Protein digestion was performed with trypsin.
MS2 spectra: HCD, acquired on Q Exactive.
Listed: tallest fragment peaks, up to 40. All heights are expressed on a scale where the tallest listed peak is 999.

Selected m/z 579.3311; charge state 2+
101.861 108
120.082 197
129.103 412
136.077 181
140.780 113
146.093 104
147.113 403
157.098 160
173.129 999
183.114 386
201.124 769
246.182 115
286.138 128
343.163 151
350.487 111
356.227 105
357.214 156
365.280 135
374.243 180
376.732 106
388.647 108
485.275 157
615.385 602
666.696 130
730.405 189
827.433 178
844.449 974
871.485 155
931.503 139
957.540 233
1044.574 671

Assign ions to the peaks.
147.113 [y(1)], 246.182 [y(2)], 374.243 [y(3)], 615.385 [y(5)], 730.405 [y(6)], 844.449 [y(7)], 957.540 [y(8)], 1044.574 [y(9)], 201.124 [b(2)], 129.103 [y(1)-H2O], 357.214 [y(3)-NH3], 485.275 [y(4)-NH3], 827.433 [y(7)-NH3], 183.114 [b(2)-H2O], 173.129 [a(2)], 343.163 [int. LND]

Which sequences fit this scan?
ISLNDLQQVK
Certainty: 0.99

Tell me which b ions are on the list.
b2.

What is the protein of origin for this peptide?
Glycerophosphocholine cholinephosphodiesterase ENPP6 (ENPP6, Q6UWR7), residues 259 to 268.